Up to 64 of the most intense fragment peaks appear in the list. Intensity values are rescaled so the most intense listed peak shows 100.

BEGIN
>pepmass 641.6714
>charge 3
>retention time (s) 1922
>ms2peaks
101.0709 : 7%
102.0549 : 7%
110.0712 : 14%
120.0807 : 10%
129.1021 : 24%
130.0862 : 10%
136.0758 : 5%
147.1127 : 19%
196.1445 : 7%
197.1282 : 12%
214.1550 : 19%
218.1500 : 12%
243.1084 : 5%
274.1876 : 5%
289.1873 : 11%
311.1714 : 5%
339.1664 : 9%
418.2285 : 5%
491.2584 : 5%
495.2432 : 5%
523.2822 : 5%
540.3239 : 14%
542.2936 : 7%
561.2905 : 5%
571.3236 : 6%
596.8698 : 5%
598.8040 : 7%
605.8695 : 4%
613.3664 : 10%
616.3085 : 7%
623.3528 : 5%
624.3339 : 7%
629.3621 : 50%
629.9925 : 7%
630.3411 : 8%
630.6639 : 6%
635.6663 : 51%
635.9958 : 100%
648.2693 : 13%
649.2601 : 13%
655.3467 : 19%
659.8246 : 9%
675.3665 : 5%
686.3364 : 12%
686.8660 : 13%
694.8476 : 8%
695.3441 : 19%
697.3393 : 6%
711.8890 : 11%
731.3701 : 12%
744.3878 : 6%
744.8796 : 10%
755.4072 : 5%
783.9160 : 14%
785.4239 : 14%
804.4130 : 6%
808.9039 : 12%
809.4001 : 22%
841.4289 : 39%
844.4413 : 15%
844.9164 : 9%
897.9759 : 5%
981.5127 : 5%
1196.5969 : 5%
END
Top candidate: QIDGHDIRAIESAVEAAK, 99%
Modifications: none
Chemical formula: C81H135N25O29
Share of listed intensity explained: 68%
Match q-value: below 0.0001
Protein match: Transketolase (Amuc_0530, B2UNZ8)
Protein's organism: Akkermansia muciniphila
Peak assignments:
147.1127 → y1
218.1500 → y2
289.1873 → y3
418.2285 → y4
675.3665 → y7
804.4130 → y8
629.3621 → y12^2
755.4072 → y14^2
783.9160 → y15^2
841.4289 → y16^2
561.2905 → y16^3
897.9759 → y17^2
129.1021 → y1-18
130.0862 → y1-17
339.1664 → b3-18
648.2693 → b6-18
649.2601 → b6-17
495.2432 → b9-17^2
616.3085 → b11-17^2
659.8246 → b12-17^2
694.8476 → b13-18^2
695.3441 → b13-17^2
744.3878 → b14-18^2
744.8796 → b14-17^2
808.9039 → b15-18^2
809.4001 → b15-17^2
844.9164 → b16-17^2
101.0709 → a1
214.1550 → a2
635.6663 → precursor-18^3
635.9958 → precursor-17^3
102.0549 → imm(E)
110.0712 → imm(H)

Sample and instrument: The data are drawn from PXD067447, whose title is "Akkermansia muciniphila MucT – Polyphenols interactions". The sample was taken from Akkermansia muciniphila ATCC BAA-835. The sample: strain: MucT (ATCC BAA-835); material: cells; medium: basal medium; treatment: vehicle control; time: 21 h. The digesting enzyme was trypsin. The instrument in this experiment was Orbitrap Exploris 480; ions were fragmented by HCD.